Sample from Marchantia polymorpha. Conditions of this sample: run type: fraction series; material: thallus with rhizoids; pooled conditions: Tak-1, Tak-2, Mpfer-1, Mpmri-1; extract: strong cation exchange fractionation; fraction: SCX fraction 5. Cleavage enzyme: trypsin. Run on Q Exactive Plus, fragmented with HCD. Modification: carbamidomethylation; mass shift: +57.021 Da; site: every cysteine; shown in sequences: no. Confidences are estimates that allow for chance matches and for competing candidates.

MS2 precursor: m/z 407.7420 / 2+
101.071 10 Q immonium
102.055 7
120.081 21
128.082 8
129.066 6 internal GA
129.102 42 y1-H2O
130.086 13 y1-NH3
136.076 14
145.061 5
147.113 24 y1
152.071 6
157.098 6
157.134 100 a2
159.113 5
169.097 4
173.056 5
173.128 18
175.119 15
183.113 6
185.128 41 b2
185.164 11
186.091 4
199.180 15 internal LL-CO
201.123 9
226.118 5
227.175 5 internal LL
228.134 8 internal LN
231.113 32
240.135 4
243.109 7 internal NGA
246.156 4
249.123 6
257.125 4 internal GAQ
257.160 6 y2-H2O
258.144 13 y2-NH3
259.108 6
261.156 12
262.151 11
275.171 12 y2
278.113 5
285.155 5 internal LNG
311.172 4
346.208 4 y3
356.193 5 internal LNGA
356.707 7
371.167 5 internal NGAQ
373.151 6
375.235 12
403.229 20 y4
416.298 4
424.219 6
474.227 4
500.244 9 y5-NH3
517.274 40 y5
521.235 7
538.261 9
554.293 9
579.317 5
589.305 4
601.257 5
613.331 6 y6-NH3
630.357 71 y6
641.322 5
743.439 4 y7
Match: ALLNGAQK
Certainty: 99%
Modified residues: none; Chemical formula: C35H63N11O11; Error: -1.7 ppm; Matched intensity: 60%; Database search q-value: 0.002; Measured neutral mass: 813.469 Da; Order not shown by the fragments: none